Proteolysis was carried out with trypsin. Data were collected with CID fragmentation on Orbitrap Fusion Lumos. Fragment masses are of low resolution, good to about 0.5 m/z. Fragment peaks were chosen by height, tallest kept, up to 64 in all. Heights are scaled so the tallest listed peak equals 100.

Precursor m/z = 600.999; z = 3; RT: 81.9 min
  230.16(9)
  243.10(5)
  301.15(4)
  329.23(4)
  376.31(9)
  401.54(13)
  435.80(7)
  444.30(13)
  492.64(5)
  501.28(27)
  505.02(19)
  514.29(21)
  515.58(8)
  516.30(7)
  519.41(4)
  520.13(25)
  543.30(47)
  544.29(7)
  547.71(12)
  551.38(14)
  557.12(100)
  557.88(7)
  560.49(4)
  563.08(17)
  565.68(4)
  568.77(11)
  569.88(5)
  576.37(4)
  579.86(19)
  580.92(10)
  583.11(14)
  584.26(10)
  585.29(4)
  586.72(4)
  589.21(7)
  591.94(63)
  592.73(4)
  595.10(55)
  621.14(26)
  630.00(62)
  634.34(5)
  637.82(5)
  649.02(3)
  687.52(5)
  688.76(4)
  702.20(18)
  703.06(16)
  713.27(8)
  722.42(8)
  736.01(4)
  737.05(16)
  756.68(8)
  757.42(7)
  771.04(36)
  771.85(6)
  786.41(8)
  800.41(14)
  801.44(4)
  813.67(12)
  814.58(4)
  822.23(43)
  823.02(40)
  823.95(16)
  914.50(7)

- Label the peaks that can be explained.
  y1 +K[TMT6plex] = 376.31, y3 +EE = 634.34, y5++ +PR = 444.30, y6++ +N = 501.28, y7++ +E = 565.68, y8++ +Q = 630.00, y9++ +D = 687.52, y10++ +V = 737.05, b1 +[TMT6plex]-V = 329.23, b3 +VD = 543.30, b5 +QE = 800.41, b6 +N = 914.50, b9++ +PRE = 649.02, a1 = 301.15, parent-H2O+++ = 595.10, b3 isotope = 544.29, b5 isotope = 801.44

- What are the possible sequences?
  #1 [TMT6plex]-VVDQENPREEK[TMT6plex]	almost certain, 99%

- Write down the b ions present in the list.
  b1, b3, b5, b6 and b9.